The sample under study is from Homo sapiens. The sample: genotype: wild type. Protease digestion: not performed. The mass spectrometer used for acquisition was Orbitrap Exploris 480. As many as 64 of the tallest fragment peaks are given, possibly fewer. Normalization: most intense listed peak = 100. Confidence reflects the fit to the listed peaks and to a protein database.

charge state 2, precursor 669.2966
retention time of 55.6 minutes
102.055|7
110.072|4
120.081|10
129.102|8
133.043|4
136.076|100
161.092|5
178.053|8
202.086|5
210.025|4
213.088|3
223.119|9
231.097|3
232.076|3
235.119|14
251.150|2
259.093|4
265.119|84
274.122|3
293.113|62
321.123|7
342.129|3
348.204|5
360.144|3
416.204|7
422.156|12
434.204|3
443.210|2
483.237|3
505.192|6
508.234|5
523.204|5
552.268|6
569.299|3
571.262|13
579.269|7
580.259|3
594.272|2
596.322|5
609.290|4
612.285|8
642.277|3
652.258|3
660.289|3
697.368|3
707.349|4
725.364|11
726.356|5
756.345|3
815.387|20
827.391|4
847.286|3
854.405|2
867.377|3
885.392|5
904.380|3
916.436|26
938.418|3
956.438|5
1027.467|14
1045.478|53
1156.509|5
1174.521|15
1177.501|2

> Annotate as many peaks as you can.
y2	161.09
y3	321.12
y4	434.20
y5	571.26
y7	815.39
y8	916.44
y9	1045.48
y10	1174.52
b2	293.11
b3	422.16
b4	523.20
b7	904.38
b9	1177.50
y9-H2O	1027.47
y10-H2O	1156.51
b4-H2O	505.19
b5-H2O	652.26
a2	265.12
prec-H2O^2	660.29
internal ET-H2O	213.09
internal ET	231.10
internal C[+57.0215]A	232.08
internal PH	235.12
internal HI	251.15
internal EE	259.09
internal IC[+57.0215]	274.12
internal PHI	348.20
internal TFPH	483.24
internal PHIC[+57.0215]	508.23
internal PHIC[+57.0215]A	579.27
imm(E)	102.06
imm(H)	110.07
imm(F)	120.08
imm(C(cam))	133.04
imm(Y)	136.08

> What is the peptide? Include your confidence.
YEETFPHIC[+57.0215]AA
Confidence: high

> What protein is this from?
Mucin-6 (MUC6, Q6W4X9), residues 625 to 635.

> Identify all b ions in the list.
b2, b3, b4, b7 and b9.

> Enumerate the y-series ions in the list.
y2, y3, y4, y5, y7, y8, y9 and y10.